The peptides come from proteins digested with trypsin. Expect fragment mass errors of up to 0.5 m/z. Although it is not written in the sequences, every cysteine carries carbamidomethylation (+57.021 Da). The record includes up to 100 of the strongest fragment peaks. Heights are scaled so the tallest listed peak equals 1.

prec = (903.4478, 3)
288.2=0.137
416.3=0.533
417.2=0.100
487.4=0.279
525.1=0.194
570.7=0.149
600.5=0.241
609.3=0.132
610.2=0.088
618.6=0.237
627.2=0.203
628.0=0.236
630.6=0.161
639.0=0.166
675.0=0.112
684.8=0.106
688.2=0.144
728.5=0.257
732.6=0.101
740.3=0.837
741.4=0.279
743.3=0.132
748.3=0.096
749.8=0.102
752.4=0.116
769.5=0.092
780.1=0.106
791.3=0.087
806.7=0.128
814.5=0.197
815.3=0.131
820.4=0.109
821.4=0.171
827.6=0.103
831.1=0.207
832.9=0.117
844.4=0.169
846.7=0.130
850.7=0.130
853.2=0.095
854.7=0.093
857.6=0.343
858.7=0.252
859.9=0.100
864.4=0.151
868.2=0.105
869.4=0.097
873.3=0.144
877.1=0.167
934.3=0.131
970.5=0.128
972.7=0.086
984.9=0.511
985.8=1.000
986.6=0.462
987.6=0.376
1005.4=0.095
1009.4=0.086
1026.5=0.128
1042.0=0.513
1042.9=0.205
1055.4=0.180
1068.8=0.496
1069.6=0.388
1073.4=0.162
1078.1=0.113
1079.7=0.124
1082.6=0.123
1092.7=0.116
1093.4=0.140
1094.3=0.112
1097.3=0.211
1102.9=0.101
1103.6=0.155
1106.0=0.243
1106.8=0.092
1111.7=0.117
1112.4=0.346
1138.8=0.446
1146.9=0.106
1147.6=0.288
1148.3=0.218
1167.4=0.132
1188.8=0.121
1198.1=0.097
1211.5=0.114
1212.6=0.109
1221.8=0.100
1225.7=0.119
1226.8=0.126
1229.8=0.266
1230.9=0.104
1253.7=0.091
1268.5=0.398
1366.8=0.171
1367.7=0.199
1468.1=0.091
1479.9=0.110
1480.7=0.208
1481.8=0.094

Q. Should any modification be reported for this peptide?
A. Yes - formylation on the N-terminus and oxidation on M3.

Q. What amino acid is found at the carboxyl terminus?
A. R, arginine.

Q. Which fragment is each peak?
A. 288.2 = y2 +LR, 416.3 = y3 +Q, 487.4 = y4 +A, 600.5 = y5 +L, 728.5 = y6 +Q, 857.6 = y7 +E, 986.6 = y8 +E, 1229.8 = y11 +GSV, 984.9 = y18^2+, 1042.0 = y19^2+ +L, 627.2 = b4, 740.3 = b5 +L, 1253.7 = b10, 1366.8 = b11 +L, 1111.7 = b19^2+, 609.3 = b4-18, 417.2 = y3 13C, 741.4 = b5 13C, 1230.9 = y11 13C

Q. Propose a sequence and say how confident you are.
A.
  (fo)-YCM(ox)QLSQIQGLIGSVEEQLAQLR [0.90]

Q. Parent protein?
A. Keratin, type I cytoskeletal 16 (KRT16, P08779, Homo sapiens), residues 368 to 390.